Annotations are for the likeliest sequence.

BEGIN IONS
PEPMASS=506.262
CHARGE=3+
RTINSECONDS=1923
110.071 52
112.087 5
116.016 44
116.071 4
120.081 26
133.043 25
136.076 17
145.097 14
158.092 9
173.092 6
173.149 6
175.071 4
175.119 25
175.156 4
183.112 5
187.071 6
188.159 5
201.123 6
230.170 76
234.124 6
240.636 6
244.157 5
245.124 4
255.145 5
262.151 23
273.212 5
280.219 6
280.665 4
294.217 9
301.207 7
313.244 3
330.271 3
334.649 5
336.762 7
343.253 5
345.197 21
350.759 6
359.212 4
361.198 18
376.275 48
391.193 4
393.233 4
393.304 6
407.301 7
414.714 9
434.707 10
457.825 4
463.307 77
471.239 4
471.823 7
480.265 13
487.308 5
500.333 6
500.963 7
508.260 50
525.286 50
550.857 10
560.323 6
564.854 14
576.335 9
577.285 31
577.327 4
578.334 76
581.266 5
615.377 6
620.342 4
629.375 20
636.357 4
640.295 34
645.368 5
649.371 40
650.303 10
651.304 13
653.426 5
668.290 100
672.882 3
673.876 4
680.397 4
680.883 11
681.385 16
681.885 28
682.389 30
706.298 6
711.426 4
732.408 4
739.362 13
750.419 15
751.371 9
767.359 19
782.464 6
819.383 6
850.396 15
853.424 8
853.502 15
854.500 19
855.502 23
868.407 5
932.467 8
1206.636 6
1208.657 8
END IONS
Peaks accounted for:
133.043,imm C(cam)
136.076,imm Y
230.170,tag ion
280.665,y(3)-H2O 2+
345.197,b(1)
376.275,y(1)
463.307,y(2)
480.265,a(2)
508.260,b(2)
560.323,y(3)-H2O
578.334,y(3)
640.295,a(3)
649.371,y(4)
668.290,b(3)
732.408,y(5)-H2O
739.362,a(4)
750.419,y(5)
767.359,b(4)
850.396,b(5)-H2O
868.407,b(5)
Candidate: [+229.1629]-DYC[+57.0215]VTAN[+0.9840]SK[+229.1629]
Certainty: 99%
Other possibilities: none found
Modified residues: a TMT 6/10/11-plex tag on the N-terminus, carbamidomethylation on C3, deamidation on N7 and a TMT 6/10/11-plex tag on K9; Matched intensity: 45%; Bonds covered: 8 of 8; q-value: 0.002; Taxon: Mus musculus; Residues whose order the peaks leave open: none

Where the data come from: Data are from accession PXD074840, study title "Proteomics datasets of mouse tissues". The sample was prepared from Mus musculus. Experimental condition: strain: C57BL/6N; sex: male and female mixed in TMT set. Proteolysis was carried out with trypsin. Setup: Orbitrap Exploris 240, HCD.